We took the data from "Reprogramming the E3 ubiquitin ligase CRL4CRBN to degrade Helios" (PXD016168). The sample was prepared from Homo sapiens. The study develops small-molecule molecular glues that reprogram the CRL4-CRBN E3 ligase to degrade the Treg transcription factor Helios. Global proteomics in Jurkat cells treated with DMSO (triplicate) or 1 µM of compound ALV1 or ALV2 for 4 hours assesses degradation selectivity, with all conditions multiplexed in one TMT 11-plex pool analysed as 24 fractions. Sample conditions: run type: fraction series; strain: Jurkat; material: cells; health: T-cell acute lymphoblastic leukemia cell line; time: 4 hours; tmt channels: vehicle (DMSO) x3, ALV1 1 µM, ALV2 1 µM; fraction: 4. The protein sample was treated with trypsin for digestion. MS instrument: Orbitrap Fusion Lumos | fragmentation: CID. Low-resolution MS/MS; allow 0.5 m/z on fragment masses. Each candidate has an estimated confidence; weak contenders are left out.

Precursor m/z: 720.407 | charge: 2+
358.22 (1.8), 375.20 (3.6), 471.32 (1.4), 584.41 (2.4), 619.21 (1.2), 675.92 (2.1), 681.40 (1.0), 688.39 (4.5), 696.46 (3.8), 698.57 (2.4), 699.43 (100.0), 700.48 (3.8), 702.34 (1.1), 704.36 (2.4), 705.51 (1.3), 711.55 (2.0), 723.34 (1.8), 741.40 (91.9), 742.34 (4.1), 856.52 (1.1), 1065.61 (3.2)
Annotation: 375.20 y3; 741.40 y7; 471.32 b2; 584.41 b3; 699.43 b4; 723.34 y7-H2O; 681.40 b4-H2O; 711.55 precursor-H2O++; 700.48 b4 iso1; 742.34 y7 iso1
Proposed sequence: [TMT6plex]-QLLDPPGDLSR
Chance of being right: 99%
Modified residues: a TMT 6/10/11-plex tag on the N-terminus
Molecular formula: C60[13C]4H107N16[15N]O20
Share of listed intensity explained: 90%
Bonds covered: 4 of 10
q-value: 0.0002
Source protein: Up-regulator of cell proliferation (URGCP, Q8TCY9)
Species: Homo sapiens
Observed mass: 1438.799 Da
Residues whose order the peaks leave open: Q1-L2, P5-D8, L9-R11